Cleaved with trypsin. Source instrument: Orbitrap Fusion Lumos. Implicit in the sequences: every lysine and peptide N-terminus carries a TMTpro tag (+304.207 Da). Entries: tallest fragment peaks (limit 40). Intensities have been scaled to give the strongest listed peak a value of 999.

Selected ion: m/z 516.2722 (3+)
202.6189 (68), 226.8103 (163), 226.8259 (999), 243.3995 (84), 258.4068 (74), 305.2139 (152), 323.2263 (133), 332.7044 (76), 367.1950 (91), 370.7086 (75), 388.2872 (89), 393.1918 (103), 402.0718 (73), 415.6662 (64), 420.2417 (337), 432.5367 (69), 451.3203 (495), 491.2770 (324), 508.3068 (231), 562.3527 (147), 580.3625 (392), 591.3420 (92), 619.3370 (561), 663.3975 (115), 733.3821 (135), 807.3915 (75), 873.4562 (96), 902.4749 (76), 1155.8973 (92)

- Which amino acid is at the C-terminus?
  Residue: lysine (K).

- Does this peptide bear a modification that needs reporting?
  Yes. The peptide carries the following: oxidation on M6.

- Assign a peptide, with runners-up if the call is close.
  DAQNSM[Oxidation]EK
Posterior probability: 99%
Other candidates: none

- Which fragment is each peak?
  whole tag: 305.2139
b1: 420.2417
y1: 451.3203
b2: 491.2770
y2-18: 562.3527
y2: 580.3625
a3: 591.3420
b3: 619.3370
y3-64: 663.3975
b4: 733.3821

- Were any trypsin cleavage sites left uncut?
  The peptide contains none.

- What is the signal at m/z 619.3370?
  The annotation at m/z 619.3370 is b3, which stands for the first 3 residues (DAQ), charge 1+.

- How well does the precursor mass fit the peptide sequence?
  The theoretical m/z is 516.2724, which gives an error of -0.4 ppm.